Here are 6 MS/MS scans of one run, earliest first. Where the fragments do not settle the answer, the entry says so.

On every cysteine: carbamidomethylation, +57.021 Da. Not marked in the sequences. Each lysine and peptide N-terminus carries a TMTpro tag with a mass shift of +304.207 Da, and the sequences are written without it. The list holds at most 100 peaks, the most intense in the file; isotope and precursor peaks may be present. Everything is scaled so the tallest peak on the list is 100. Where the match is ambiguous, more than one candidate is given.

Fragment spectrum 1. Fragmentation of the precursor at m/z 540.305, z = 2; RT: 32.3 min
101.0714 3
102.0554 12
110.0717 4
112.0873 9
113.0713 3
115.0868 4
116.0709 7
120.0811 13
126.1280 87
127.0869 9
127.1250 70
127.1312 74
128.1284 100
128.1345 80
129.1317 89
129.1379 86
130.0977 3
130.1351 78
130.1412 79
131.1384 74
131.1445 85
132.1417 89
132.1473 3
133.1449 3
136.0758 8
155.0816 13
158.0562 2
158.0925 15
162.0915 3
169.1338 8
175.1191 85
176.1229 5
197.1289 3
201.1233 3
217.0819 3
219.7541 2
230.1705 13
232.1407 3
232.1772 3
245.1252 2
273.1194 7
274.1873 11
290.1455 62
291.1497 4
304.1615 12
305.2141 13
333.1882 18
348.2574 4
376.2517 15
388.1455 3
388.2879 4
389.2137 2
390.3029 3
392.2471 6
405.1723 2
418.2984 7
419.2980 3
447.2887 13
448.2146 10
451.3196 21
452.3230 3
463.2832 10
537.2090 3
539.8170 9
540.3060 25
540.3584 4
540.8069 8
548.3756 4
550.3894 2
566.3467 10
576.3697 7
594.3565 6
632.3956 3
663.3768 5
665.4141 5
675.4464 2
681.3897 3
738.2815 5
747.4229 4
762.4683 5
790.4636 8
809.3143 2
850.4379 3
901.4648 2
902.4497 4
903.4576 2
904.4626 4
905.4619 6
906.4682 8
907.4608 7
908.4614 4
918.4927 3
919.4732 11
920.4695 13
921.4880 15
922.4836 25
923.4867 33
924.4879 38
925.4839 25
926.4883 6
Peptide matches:
* ASIVDDR, 85%
* something unlisted, 15%
Labelled peaks: 112.0873 Imm-R-NH3, 126.1280 reporter, 127.1250 reporter, 127.1312 reporter, 128.1284 reporter, 128.1345 reporter, 129.1317 reporter, 129.1379 reporter, 130.1351 reporter, 130.1412 reporter, 131.1384 reporter, 131.1445 reporter, 132.1417 reporter, 132.1473 reporter, 133.1449 reporter, 158.0925 y1-NH3, 175.1191 y1, 176.1229 y1 13C, 273.1194 y2-NH3, 290.1455 y2, 291.1497 y2 13C, 305.2141 intact tag, 348.2574 a1, 376.2517 b1, 388.1455 y3-NH3, 405.1723 y3, 463.2832 b2, 540.3060 p++, 540.8069 p++ 13C, 548.3756 a3, 576.3697 b3, 762.4683 a5, 790.4636 b5

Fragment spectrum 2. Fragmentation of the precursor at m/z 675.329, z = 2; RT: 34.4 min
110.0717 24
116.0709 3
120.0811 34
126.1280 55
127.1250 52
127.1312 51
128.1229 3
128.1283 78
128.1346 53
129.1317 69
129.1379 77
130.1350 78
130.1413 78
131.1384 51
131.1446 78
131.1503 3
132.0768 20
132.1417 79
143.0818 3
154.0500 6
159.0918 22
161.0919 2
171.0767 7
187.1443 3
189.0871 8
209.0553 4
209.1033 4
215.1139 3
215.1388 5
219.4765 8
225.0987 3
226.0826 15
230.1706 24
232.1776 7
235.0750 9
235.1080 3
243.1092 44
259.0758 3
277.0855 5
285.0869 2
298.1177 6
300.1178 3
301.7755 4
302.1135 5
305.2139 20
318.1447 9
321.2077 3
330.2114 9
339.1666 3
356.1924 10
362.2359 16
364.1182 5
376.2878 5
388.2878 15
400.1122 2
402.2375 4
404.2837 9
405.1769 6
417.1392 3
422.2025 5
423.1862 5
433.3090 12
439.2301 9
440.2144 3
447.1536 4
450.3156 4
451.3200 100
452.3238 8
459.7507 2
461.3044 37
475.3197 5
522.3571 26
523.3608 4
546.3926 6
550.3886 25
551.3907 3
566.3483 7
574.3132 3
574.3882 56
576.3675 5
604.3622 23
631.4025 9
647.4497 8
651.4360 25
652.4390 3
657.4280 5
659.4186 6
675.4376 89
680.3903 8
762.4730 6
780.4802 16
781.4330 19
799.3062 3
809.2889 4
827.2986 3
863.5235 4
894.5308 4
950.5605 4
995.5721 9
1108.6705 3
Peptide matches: unidentified

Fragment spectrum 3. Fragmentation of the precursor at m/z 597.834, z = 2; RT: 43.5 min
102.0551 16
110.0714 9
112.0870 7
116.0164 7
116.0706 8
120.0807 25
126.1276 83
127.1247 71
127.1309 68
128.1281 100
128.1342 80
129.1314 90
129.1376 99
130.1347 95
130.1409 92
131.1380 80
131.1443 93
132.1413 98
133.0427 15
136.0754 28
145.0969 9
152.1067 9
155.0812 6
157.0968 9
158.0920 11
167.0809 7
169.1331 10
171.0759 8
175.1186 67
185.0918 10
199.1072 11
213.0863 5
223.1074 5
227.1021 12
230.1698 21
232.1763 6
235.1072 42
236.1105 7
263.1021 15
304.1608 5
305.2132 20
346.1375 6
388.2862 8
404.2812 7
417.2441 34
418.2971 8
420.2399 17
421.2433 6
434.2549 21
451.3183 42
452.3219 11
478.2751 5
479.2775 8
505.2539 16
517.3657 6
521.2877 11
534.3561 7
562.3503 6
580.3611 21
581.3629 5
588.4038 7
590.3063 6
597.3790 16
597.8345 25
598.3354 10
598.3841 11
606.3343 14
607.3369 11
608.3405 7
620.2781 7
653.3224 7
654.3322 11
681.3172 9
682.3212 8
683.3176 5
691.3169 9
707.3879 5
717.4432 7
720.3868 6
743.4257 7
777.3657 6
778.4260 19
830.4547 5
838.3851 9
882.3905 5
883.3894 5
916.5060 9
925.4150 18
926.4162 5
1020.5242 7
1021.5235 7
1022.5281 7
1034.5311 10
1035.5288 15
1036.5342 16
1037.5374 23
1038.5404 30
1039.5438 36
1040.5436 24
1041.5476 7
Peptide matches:
* LSASDIER, 75%
* something unlisted, 25%
Labelled peaks: 102.0551 Imm-E, 112.0870 Imm-R-NH3, 126.1276 reporter, 127.1247 reporter, 127.1309 reporter, 128.1281 reporter, 128.1342 reporter, 129.1314 reporter, 129.1376 reporter, 130.1347 reporter, 130.1409 reporter, 131.1380 reporter, 131.1443 reporter, 132.1413 reporter, 158.0920 y1-NH3, 175.1186 y1, 304.1608 y2, 305.2132 intact tag, 417.2441 y3, 418.2971 b1, 597.8345 p++, 598.3354 p++ 13C, 777.3657 y7, 778.4260 b5

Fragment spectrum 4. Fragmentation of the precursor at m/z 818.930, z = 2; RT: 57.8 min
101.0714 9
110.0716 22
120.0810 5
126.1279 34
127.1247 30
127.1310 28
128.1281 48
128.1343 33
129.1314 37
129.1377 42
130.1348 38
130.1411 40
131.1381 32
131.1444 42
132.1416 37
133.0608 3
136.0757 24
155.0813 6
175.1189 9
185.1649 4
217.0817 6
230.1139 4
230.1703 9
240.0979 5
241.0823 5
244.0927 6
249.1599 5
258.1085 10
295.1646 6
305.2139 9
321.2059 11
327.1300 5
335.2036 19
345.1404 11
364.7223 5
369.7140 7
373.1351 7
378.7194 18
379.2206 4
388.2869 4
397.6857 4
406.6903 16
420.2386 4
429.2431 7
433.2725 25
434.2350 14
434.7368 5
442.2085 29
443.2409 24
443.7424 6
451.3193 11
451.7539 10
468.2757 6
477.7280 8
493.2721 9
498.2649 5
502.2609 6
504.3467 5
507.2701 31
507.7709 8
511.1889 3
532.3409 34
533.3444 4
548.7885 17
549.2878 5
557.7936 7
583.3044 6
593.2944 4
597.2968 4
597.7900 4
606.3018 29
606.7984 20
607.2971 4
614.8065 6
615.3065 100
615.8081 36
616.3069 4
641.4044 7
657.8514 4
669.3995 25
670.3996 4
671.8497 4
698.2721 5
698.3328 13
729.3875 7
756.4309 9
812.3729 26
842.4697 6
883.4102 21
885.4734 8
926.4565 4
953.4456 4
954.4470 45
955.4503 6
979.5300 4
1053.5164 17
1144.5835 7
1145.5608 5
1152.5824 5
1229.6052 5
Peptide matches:
* QVHSEQTDLYL, 90%
Labelled peaks: 101.0714 Imm-Q, 110.0716 Imm-H, 126.1279 reporter, 127.1247 reporter, 127.1310 reporter, 128.1281 reporter, 128.1343 reporter, 129.1314 reporter, 129.1377 reporter, 130.1348 reporter, 130.1411 reporter, 131.1381 reporter, 131.1444 reporter, 132.1416 reporter, 136.0757 Imm-Y, 217.0817 int. SE, 230.1139 int. QT, 240.0979 int. EQ-H2O, 258.1085 int. EQ, 295.1646 y2, 305.2139 intact tag, 327.1300 int. SEQ-H2O, 345.1404 int. SEQ, 433.2725 b1, 434.2350 b5-H2O++, 434.7368 b5-H2O++ 13C, 443.2409 b5++, 443.7424 b5++ 13C, 498.2649 b6-H2O++, 504.3467 a2, 507.2701 b6++, 507.7709 b6++ 13C, 532.3409 b2, 533.3444 b2 13C, 548.7885 b7-H2O++, 549.2878 b7-H2O++ 13C, 557.7936 b7++, 615.3065 b8++, 615.8081 b8++ 13C, 616.3069 b8++ 13C2, 641.4044 a3, 669.3995 b3, 670.3996 b3 13C, 671.8497 b9++, 756.4309 b4, 885.4734 b5, 1229.6052 b8

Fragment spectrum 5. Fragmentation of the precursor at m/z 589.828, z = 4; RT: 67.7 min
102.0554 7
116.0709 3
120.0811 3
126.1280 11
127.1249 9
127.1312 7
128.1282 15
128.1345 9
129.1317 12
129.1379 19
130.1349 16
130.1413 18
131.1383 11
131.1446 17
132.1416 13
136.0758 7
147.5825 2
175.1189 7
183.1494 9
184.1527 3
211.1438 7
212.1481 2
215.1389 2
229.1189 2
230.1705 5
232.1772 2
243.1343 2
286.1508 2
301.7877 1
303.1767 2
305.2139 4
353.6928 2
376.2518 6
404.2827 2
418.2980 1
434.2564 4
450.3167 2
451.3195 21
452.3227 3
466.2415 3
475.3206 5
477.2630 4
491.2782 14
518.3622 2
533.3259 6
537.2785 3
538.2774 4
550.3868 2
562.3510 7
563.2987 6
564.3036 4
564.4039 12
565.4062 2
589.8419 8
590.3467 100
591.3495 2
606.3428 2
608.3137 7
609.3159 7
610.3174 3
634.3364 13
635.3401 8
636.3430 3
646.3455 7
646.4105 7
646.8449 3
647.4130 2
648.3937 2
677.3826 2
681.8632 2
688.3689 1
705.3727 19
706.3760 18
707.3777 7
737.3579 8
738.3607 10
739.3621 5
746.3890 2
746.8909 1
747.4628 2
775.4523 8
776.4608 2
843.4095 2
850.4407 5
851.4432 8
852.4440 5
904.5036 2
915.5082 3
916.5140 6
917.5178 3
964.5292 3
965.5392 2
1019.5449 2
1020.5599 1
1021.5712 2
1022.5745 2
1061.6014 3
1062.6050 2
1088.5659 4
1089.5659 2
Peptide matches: unknown
A peptide near this m/z would explain some peaks: EEAAPLIEAAYQR, charge 3, m/z 588.99; its peaks: 175.1189 y1, 303.1767 y2, 466.2415 y3, 537.2785 y4, 563.2987 b2, 608.3137 y5, 634.3364 b3, 705.3727 b4, 737.3579 y6, 850.4407 y7, 915.5082 b6

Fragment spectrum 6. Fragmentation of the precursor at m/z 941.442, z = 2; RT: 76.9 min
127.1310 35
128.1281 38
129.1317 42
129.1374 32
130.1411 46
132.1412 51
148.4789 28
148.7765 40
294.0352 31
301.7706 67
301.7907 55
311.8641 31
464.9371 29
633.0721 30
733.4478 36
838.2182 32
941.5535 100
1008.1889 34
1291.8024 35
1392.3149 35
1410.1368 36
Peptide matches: no confident match

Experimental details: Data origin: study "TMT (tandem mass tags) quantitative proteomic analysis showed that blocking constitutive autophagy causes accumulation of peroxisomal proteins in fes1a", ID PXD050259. The sample was taken from Arabidopsis thaliana. The peptides result from digestion with trypsin. Fragment spectra were generated by HCD and measured on Q Exactive HF.